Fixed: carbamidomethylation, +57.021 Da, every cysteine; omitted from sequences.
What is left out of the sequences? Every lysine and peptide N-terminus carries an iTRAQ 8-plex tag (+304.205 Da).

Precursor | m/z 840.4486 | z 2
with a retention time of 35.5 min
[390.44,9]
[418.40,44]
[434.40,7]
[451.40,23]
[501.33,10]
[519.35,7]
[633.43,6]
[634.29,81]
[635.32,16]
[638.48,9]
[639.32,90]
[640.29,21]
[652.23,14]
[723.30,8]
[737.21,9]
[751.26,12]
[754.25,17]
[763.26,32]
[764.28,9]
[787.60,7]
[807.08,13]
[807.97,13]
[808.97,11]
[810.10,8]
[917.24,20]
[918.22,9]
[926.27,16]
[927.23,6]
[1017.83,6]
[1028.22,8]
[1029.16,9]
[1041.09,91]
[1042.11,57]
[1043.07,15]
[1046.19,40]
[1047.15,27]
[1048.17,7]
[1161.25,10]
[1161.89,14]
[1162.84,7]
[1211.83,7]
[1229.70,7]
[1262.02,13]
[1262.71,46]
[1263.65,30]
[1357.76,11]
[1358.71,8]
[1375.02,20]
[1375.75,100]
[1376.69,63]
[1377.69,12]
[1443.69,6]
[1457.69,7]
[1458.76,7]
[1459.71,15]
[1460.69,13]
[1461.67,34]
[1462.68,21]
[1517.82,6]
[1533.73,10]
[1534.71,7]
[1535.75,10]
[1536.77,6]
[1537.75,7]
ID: LTDEYDSTK (confidence 0.99)
Molecular formula: C59[13C]14H118N16[15N]2O26
Mass error: -2.9 ppm
Cleavages seen: 7 of 8
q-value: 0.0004
Protein match: Secretogranin-3 (Scg3, P47868)
Position in protein: 119-127
Stretches of unproven order: S7-T8
Ions assigned:
451.40 y1
639.32 y3
754.25 y4
917.24 y5
1046.19 y6
1161.25 y7
1262.71 y8
418.40 b1
519.35 b2
634.29 b3
763.26 b4
926.27 b5
1229.70 b8
737.21 y4-NH3
501.33 b2-H2O
635.32 b3 isotope
640.29 y3 isotope
764.28 b4 isotope
918.22 y5 isotope
927.23 b5 isotope
1047.15 y6 isotope
1263.65 y8 isotope

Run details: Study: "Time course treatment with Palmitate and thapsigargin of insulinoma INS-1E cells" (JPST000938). Source species: Rattus rattus. Sample conditions: material: INS-1E insulinoma cells; strain: INS-1E. Enzymatic digestion was performed using trypsin. Measured on LTQ Orbitrap Velos (CID). Low-resolution MS/MS; allow 0.5 m/z on fragment masses.